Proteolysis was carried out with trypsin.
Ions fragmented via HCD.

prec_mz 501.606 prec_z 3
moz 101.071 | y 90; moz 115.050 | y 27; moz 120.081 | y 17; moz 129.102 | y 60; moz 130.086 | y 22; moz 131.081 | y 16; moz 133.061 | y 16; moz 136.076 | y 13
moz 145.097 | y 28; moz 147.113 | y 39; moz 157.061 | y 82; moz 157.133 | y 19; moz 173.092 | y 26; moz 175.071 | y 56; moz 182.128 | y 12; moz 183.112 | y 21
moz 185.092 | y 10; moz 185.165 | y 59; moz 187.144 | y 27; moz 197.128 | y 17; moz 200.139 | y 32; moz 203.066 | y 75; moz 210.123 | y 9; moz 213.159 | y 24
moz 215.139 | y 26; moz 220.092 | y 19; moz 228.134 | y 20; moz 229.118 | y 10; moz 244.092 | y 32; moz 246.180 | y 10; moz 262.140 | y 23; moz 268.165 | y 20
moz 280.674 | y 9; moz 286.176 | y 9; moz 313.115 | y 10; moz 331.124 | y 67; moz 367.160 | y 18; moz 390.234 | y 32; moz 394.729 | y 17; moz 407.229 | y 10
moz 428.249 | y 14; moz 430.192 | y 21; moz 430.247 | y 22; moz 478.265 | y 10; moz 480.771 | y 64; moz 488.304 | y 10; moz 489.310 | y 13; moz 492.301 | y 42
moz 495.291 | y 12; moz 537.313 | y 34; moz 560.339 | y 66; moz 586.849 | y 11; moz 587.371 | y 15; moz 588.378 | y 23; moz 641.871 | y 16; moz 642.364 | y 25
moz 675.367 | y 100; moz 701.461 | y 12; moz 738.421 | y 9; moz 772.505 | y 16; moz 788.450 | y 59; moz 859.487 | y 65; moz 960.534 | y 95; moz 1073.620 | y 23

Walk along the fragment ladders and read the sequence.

In neutral form, the 3+ precursor at m/z 501.606 has a mass of 1501.796 Da.

y-ion series, C-terminus onward, starting at 19.018 (water plus a proton):
y1 147.113: +128.095 = K
y2 262.140: +115.027 = D
y3 390.234: +128.094 = K
y5 560.339: +170.105 = possibly A + V, or G + L/I
y6 675.367: +115.028 = a mass that would fit D
y7 788.450: +113.083 = L/I
y8 859.487: +71.037 = A
y9 960.534: +101.047 = T
y10 1073.620: +113.086 = L/I
MH+ minus the last y ion: 429.18 = a gap, not read here

b series, N-terminal end first, starting from the mass of a proton (1.007):
b2 203.066: +202.059 = possibly A + M, or D + S
b3 331.124: +128.058 = Q
b4 430.192: +99.068 = V

These singly charged ions give only part of the sequence: [gap 202.059]QVLTAL[gap 115.028][gap 170.105]KDK. L stands for leucine or isoleucine, which have the same mass.

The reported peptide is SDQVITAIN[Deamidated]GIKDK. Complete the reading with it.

202.059 Da is SD, whose residues add up to 202.059.
115.028 Da is N[Deamidated], whose residues add up to 115.027.
170.105 Da is GI, whose residues add up to 170.106.
Total: 1501.799 Da calculated, 1501.796 Da from the precursor.

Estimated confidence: 0.99
Labelled peaks: 101.071 imm(Q); 129.102 y1-H2O+; 130.086 y1-NH3+; 145.097 internal TA-CO; 147.113 y1+; 173.092 internal TA; 175.071 a2+; 185.165 internal VI-CO; 187.144 internal IT-CO; 197.128 internal IT-H2O; 200.139 internal QV-CO; 203.066 b2+; 213.159 internal VI; 215.139 internal IT; 228.134 internal QV; 229.118 internal IN[Deamidated]; 244.092 internal DQ; 262.140 y2+; 268.165 internal ITA-H2O; 280.674 y5++; 286.176 internal ITA; 313.115 b3-H2O+; 331.124 b3+; 390.234 y3+; 394.729 y7++; 430.192 b4+; 430.247 y8++; 480.771 y9++; 537.313 y10++; 560.339 y5+; 586.849 y11++; 641.871 y12-H2O++; 642.364 y12-NH3++; 675.367 y6+; 788.450 y7+; 859.487 y8+; 960.534 y9+; 1073.620 y10+